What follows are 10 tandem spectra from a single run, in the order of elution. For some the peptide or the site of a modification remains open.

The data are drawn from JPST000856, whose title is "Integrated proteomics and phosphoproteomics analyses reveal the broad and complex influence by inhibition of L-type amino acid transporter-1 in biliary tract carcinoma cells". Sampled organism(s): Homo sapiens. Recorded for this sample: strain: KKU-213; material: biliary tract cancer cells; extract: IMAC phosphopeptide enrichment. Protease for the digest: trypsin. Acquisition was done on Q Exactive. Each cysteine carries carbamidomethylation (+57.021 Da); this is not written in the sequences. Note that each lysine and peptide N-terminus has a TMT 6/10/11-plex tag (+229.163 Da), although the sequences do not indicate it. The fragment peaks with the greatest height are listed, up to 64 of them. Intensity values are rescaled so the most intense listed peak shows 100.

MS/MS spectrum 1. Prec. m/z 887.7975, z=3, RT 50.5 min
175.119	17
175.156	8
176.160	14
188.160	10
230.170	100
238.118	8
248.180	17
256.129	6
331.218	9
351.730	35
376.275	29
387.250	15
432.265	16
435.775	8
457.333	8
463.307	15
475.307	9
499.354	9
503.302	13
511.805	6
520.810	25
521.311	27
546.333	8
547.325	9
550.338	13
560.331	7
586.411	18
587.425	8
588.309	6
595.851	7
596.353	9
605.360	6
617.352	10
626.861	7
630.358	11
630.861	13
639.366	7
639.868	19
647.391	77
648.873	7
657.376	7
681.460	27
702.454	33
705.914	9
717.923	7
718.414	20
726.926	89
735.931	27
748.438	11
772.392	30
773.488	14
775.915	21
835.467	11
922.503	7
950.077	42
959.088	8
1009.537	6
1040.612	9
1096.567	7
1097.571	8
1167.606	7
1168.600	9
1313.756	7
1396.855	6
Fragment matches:
* 376.275 = y1 +K
* 463.307 = y2 +S
* 550.338 = y3 +S
* 647.391 = y4 +P
* 748.438 = y5 +T
* 835.467 = y6 +S
* 922.503 = y7 +S
* 1009.537 = y8 +S
* 1096.567 = y9 +S
* 1167.606 = y10 +A
* 587.425 = b1 +K
* 702.454 = b2 +D
* 351.730 = b2++
* 773.488 = b3 +A
* 387.250 = b3++
* 435.775 = b4++ +P
* 1040.612 = b6-H3PO4
* 520.810 = b6-H3PO4++
* 238.118 = int PAS-H2O
* 256.129 = int PAS
* 230.170 = tag ion
* 521.311 = b6-H3PO4++ M+1
* 1097.571 = y9 M+1
* 1168.600 = y10 M+1
Top hit: KDAPTS(ph)PASVASSSSTPSSK selected as M+2, 85%; or KDAPT(ph)SPASVASSSSTPSSK selected as M+2, 10%
These differ only in where the modification sits.
Elemental formula: C101[13C]12H191N25[15N]3O42P
Calculated mass: 2658.3722 Da
Taxon: Homo sapiens

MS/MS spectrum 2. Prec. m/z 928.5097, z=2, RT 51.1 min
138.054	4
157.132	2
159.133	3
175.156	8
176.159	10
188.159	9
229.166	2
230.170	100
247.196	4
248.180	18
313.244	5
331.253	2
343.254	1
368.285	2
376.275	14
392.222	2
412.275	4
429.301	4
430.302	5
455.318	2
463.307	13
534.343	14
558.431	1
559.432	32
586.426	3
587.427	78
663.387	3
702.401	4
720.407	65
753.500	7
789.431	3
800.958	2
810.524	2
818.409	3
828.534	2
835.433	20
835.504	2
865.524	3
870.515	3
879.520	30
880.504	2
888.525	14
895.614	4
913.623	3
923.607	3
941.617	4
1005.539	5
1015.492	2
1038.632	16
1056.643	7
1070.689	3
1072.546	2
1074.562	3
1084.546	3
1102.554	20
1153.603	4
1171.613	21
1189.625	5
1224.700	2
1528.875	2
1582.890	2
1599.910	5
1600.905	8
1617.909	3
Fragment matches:
* 376.275 = y1 +K
* 463.307 = y2 +S
* 534.343 = y3 +A
* 663.387 = y4 +E
* 720.407 = y5 +G
* 835.433 = y6 +N(deam)
* 1005.539 = y8 +GL
* 587.427 = b1 +K
* 702.401 = y5-H2O
* 818.409 = y6-NH3
* 1074.562 = y9-H3PO4
* 1171.613 = y10-H3PO4
* 753.500 = b3-H3PO4
* 810.524 = b4-H3PO4
* 923.607 = b5-H3PO4
* 1038.632 = b6-H3PO4
* 1224.700 = b8-H3PO4
* 559.432 = a1
* 879.520 = precursor-H3PO4++
* 230.170 = tag ion
Top hit: KPS(ph)GLN(deam)GEASK, 90%
Elemental formula: C69[13C]12H138N16[15N]3O27P
Calculated mass: 1855.0061 Da
Taxon: Homo sapiens

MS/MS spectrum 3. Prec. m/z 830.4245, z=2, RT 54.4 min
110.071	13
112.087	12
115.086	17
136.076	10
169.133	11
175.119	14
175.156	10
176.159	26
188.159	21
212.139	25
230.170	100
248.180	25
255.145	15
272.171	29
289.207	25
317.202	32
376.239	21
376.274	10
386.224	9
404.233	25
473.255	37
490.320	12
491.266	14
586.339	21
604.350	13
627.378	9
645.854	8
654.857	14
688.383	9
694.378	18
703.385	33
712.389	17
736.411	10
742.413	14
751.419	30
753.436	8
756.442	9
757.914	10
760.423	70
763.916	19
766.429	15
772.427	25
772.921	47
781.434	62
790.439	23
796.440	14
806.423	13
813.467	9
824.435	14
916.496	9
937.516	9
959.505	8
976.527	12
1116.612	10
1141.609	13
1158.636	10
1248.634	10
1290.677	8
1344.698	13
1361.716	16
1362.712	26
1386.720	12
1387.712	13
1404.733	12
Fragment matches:
* 175.119 = y1 +R
* 272.171 = y2 +P
* 317.202 = b1 +S
* 404.233 = b2 +S
* 491.266 = b3 +S
* 604.350 = b4 +L
* 824.435 = b6 +YG
* 937.516 = b7 +L
* 255.145 = y2-NH3
* 1158.636 = y11-H3PO4
* 386.224 = b2-H2O
* 473.255 = b3-H2O
* 586.339 = b4-H2O
* 806.423 = b6-H2O
* 976.527 = b8-H2O
* 645.854 = b11-H3PO4++
* 694.378 = b12-H3PO4++
* 289.207 = a1
* 376.239 = a2
* 796.440 = a6
* 781.434 = precursor-H3PO4++
* 112.087 = immonium R-NH3
* 136.076 = immonium Y
* 230.170 = tag ion
Top hit: SSSLYGLGAS(ph)RPR, 95%
Elemental formula: C65[13C]4H116N20[15N]O24P
Calculated mass: 1658.8344 Da
Taxon: Homo sapiens

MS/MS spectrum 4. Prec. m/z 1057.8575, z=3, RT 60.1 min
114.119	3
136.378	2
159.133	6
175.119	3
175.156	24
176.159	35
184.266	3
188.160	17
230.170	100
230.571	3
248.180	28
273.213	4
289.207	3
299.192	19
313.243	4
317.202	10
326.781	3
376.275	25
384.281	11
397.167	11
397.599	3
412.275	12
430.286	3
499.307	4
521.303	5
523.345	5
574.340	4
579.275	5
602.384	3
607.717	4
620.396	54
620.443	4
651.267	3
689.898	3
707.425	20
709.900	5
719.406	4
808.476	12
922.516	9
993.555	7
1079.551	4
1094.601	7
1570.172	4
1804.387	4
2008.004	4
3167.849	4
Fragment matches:
* 376.275 = y1 +K
* 523.345 = y2 +F
* 620.396 = y3 +P
* 707.425 = y4 +S
* 808.476 = y5 +T
* 922.516 = y6 +N
* 993.555 = y7 +A
* 1094.601 = y8 +T
* 397.167 = b1 +S(ph)
* 602.384 = y3-H2O
* 412.275 = b2-H3PO4
* 499.307 = b3-H3PO4
* 579.275 = b3-H2O
* 709.900 = b10-H3PO4++
* 574.340 = int SEK
* 230.170 = tag ion
Top hit: S(ph)ISGTSTSEKPNSM(ox)DTANTSPFK selected as M+1, 25%; or SISGTS(ph)TSEKPNSM(ox)DTANTSPFK selected as M+1, 20%; or SISGT(ph)STSEKPNSM(ox)DTANTSPFK selected as M+1, 15%; or SISGTSTS(ph)EKPNSM(ox)DTANTSPFK selected as M+1, 15%; or none of these, 25%
These differ only in where the modification sits.

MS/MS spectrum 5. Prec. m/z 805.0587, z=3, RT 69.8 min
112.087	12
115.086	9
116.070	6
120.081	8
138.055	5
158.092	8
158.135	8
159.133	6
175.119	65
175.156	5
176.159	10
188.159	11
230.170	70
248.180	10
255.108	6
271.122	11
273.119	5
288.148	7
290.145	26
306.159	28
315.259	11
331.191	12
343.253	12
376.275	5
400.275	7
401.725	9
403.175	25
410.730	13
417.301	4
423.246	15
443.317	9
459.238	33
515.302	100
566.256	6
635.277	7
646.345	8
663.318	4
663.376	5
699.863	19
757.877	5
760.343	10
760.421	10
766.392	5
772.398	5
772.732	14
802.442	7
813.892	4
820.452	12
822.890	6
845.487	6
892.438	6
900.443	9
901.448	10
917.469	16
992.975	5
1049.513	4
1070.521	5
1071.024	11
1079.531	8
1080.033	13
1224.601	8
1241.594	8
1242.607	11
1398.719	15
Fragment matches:
* 175.119 = y1 +R
* 290.145 = y2 +D
* 566.256 = y4 +FE
* 343.253 = b1 +L
* 400.275 = b2 +G
* 515.302 = b3 +D
* 646.345 = b4 +M
* 802.442 = b5 +R
* 401.725 = b5++
* 917.469 = b6 +N(deam)
* 459.238 = b6++
* 158.092 = y1-NH3
* 273.119 = y2-NH3
* 635.277 = y5-H2O
* 1398.719 = y10-H3PO4
* 699.863 = y10-H3PO4++
* 900.443 = b6-NH3
* 315.259 = a1
* 772.398 = precursor-H3PO4+++
* 288.148 = int MR
* 403.175 = int DMR
* 112.087 = immonium R-NH3
* 120.081 = immonium F
* 230.170 = tag ion
* 772.732 = precursor-H3PO4+++ M+1
* 901.448 = b6-NH3 M+1
Top hit: LGDMRN(deam)S(ph)ATFKSFEDR, 90%
Elemental formula: C95[13C]8H164N25[15N]2O35PS
Calculated mass: 2412.1551 Da
Taxon: Homo sapiens

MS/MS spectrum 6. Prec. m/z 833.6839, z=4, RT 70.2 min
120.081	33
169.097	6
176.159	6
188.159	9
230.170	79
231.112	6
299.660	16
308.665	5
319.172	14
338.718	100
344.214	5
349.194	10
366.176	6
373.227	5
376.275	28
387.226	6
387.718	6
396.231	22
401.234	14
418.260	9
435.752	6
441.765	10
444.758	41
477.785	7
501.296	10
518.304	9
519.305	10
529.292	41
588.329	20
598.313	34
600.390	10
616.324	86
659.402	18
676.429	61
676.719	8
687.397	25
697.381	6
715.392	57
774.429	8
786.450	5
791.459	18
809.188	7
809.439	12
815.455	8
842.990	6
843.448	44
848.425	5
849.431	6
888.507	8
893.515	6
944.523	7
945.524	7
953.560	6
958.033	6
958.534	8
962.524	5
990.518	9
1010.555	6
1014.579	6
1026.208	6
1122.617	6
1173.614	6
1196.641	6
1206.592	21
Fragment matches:
* 376.275 = y1 +K
* 676.429 = y4 +GSR
* 338.718 = y4++
* 791.459 = y5 +N(deam)
* 396.231 = y5++
* 888.507 = y6 +P
* 444.758 = y6++
* 344.214 = b2 +GG
* 401.234 = b3 +G
* 529.292 = b4 +Q
* 616.324 = b5 +S
* 715.392 = b6 +V
* 843.448 = b7 +Q
* 990.518 = b8 +F
* 1206.592 = b10 +TD
* 1010.555 = b15++
* 659.402 = y4-NH3
* 774.429 = y5-NH3
* 387.226 = y5-H2O++
* 387.718 = y5-NH3++
* 435.752 = y6-H2O++
* 786.450 = y10-H3PO4++
* 842.990 = y11-H3PO4++
* 893.515 = y12-H3PO4++
* 958.033 = y13-H3PO4++
* 1014.579 = y14-H3PO4++
* 1122.617 = y16-H3PO4++
* 598.313 = b5-H2O
* 697.381 = b6-H2O
* 1173.614 = b18-H3PO4++
* 501.296 = a4
* 588.329 = a5
* 687.397 = a6
* 815.455 = a7
* 962.524 = a8
* 809.188 = precursor-H3PO4++++
* 120.081 = immonium F
* 230.170 = tag ion
* 809.439 = precursor-H3PO4++++ M+1
* 958.534 = y13-H3PO4++ M+1
Top hit: GGGQSVQFTDIETLKQES(ph)PN(deam)GSRK, 90%
Elemental formula: C131[13C]12H235N35[15N]3O50P
Calculated mass: 3330.7066 Da
Taxon: Homo sapiens

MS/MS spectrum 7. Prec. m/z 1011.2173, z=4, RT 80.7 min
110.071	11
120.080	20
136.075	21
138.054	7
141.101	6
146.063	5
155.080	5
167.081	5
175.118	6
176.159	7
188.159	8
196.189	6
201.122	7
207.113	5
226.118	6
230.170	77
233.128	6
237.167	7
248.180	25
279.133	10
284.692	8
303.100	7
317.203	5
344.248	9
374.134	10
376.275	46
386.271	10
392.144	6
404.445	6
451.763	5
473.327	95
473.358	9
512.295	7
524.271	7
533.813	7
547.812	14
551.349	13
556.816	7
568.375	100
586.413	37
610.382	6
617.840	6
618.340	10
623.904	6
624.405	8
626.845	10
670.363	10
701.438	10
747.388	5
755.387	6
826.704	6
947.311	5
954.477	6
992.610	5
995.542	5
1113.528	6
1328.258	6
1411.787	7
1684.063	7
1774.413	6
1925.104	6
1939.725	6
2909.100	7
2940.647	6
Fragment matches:
* 376.275 = y1 +K
* 473.327 = y2 +P
* 237.167 = y2++
* 586.413 = y3 +L
* 701.438 = y4 +D
* 995.542 = y6 +MY
* 755.387 = y11++
* 386.271 = b1 +R
* 954.477 = y15-NH3++
* 568.375 = b3-H3PO4
* 284.692 = b3-H3PO4++
* 512.295 = b8-H3PO4++
* 547.812 = b9-H3PO4++
* 626.845 = b11-H3PO4++
* 670.363 = b12-H3PO4++
* 120.080 = immonium F
* 136.075 = immonium Y
* 230.170 = tag ion
Top hit: RLS(ph)PPSSSAASSYSFS(ph)DLNSTRGDADMYDLPK selected as M+1, 25%; or RLS(ph)PPSSSAASSYS(ph)FSDLNSTRGDADMYDLPK selected as M+1, 15%; or RLS(ph)PPSSSAASSYSFSDLNS(ph)TRGDADMYDLPK selected as M+1, 15%; or RLS(ph)PPSSSAASSY(ph)SFSDLNSTRGDADMYDLPK selected as M+1, 15%; or none of these, 30%
These differ only in where the modification sits.

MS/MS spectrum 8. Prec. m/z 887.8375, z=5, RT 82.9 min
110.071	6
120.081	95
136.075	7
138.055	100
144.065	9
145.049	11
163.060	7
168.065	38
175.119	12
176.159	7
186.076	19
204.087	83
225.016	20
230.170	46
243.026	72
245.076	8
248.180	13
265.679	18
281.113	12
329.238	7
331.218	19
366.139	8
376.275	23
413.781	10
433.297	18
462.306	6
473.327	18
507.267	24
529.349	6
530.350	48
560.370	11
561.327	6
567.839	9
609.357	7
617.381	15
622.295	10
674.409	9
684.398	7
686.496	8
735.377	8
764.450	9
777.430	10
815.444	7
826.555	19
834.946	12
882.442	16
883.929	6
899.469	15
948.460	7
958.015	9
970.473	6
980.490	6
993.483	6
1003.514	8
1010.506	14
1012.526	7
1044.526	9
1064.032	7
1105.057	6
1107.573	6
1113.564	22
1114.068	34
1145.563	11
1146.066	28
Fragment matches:
* 376.275 = y1 +K
* 433.297 = y2 +G
* 530.350 = y3 +P
* 265.679 = y3++
* 617.381 = y4 +S
* 764.450 = y5 +F
* 815.444 = y10++
* 958.015 = y13++ +GLD
* 1107.573 = y16++ +PSD
* 329.238 = b1 +V
* 686.496 = b2 +K
* 567.839 = b6++
* 826.555 = b4-H3PO4
* 413.781 = b4-H3PO4++
* 462.306 = b5-H3PO4++
* 609.357 = b7-H3PO4++
* 120.081 = immonium F
* 136.075 = immonium Y
* 230.170 = tag ion
Top hit: VKAS(ph)PIT(ph)NDGEDEFVPSDGLDKDEYTFSPGK selected as M+1, 80%; or VKAS(ph)PIT(ph)N(deam)DGEDEFVPSDGLDKDEYTFSPGK, 10%; or none of these, 10%
Deamidation and a 13C precursor both add about 1 Da.
Taxon: Homo sapiens

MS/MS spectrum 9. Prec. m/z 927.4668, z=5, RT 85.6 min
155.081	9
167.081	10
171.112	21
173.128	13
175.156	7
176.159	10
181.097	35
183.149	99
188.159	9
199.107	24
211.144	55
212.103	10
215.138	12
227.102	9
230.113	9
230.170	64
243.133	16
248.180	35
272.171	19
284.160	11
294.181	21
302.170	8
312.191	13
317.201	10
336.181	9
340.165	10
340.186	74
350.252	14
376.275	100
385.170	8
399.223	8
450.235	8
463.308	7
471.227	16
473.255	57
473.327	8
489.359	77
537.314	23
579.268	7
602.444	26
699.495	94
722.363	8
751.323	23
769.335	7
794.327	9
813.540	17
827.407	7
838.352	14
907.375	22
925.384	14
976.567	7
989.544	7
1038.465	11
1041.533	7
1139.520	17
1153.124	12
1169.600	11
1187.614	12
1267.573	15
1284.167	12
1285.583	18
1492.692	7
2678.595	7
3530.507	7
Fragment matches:
* 376.275 = y1 +K
* 489.359 = y2 +L
* 602.444 = y3 +L
* 699.495 = y4 +P
* 350.252 = y4++
* 813.540 = y5 +N
* 989.544 = y16++
* 1153.124 = y19++ +PTE
* 317.201 = b1 +S
* 769.335 = b5
* 1285.583 = b10
* 473.255 = b3-H3PO4
* 751.323 = b5-H2O
* 838.352 = b6-H2O
* 925.384 = b7-H2O
* 1038.465 = b8-H2O
* 1139.520 = b9-H2O
* 1187.614 = b10-H3PO4
* 1267.573 = b10-H2O
* 155.081 = int GP
* 171.112 = int PT-CO
* 181.097 = int PT-H2O
* 183.149 = int PI-CO
* 199.107 = int PT
* 211.144 = int PI
* 212.103 = int NP
* 215.138 = int LT
* 230.113 = int TQ
* 243.133 = int IE
* 284.160 = int SLT-H2O
* 294.181 = int PTL-H2O
* 302.170 = int SLT
* 312.191 = int PTL
* 340.186 = int PIE
* 399.223 = int PTLS
* 471.227 = int PIEM
* 230.170 = tag ion
Top hit: SSS(ph)PTSSLTQPIEMPTLSSSPTEERPTVGPGQQDNPLLK selected as M+1, 65%; or SS(ph)SPTSSLTQPIEMPTLSSSPTEERPTVGPGQQDNPLLK selected as M+1, 20%; or none of these, 15%
These differ only in where the modification sits.
Taxon: Homo sapiens

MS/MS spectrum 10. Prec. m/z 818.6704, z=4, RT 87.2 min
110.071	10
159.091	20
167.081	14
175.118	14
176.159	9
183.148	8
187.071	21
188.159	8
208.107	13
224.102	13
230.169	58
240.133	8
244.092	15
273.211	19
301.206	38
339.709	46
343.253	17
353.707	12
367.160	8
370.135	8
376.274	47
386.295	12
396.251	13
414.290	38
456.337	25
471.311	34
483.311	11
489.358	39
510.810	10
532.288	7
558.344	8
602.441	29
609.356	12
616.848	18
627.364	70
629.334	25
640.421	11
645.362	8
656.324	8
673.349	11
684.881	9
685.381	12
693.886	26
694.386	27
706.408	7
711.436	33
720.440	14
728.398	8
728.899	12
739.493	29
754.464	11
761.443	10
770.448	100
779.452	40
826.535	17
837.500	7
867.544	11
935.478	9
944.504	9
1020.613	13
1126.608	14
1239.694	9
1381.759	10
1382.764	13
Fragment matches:
* 376.274 = y1 +K
* 489.358 = y2 +L
* 602.441 = y3 +L
* 739.493 = y4 +H
* 826.535 = y5 +S
* 1020.613 = y7 +GH
* 510.810 = y7++
* 616.848 = y9++ +PN(deam)
* 645.362 = y10++ +G
* 693.886 = y11++ +P
* 301.206 = b1 +A
* 414.290 = b2 +I
* 471.311 = b3 +G
* 558.344 = b4 +S
* 935.478 = b7 +S(ph)PL
* 684.881 = y11-H2O++
* 728.398 = y12-H3PO4++
* 627.364 = b5-H3PO4
* 837.500 = b7-H3PO4
* 273.211 = a1
* 386.295 = a2
* 187.071 = int GE
* 244.092 = int GEG
* 367.160 = int PGPN(deam)
* 110.071 = immonium H
* 230.169 = tag ion
* 685.381 = y11-H2O++ M+1
* 694.386 = y11++ M+1
* 728.899 = y12-H3PO4++ M+1
Top hit: AIGSS(ph)PLGSGEGLLGLS(ph)PGPN(deam)GHSHLLK, 90%
Elemental formula: C132[13C]8H231N35[15N]2O48P2
Calculated mass: 3270.6457 Da
Taxon: Homo sapiens